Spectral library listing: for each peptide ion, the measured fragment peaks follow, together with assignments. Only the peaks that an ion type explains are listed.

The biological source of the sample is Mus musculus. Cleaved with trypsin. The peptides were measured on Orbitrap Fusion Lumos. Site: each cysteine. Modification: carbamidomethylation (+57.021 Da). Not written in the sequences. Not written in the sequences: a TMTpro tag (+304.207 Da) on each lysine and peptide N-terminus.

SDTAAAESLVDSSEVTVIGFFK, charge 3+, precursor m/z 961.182
120.080	34	immonium F
305.214	38	tag ion
451.319	100	y1+
598.388	15	y2+
679.357	15	b4+
745.456	10	y3+
750.394	27	b5+
802.478	27	y4+
821.430	16	b6+
915.561	16	y5+
950.473	16	b7+
1037.502	16	b8+
1132.579	7	b9-H2O+
1249.656	10	b10+
Chance of being right: 99%